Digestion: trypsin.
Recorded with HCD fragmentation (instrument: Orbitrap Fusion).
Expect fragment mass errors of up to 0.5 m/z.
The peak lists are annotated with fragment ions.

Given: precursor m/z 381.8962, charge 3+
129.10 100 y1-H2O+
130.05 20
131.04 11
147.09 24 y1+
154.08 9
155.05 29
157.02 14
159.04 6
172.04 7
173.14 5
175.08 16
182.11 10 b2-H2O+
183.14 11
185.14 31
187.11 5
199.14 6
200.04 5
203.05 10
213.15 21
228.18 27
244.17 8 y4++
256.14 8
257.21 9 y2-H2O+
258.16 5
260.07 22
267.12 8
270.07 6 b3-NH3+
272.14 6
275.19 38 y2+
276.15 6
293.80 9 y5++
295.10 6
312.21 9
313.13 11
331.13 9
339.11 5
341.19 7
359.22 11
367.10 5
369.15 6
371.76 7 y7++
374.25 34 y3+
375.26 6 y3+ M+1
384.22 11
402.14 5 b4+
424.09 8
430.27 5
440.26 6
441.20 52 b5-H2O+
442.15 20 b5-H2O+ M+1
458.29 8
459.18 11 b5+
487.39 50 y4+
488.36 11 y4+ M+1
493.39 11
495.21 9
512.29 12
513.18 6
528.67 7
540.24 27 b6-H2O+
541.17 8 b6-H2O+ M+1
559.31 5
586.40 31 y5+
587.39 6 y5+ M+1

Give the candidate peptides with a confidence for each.
QASDGVVIVKK
Assignment confidence: 99%

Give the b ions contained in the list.
b4 and b5.

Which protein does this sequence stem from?
Polyhydroxyalkanoate synthesis repressor PhaR (phaR, A0ABU5LLU1, Sphingomonas sanguinis), residues 4 to 14.

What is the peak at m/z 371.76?
The ion y7++ accounts for m/z 371.76: the last 7 residues (GVVIVKK), charge 2+.

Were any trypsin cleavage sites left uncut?
After K10; 1 in total.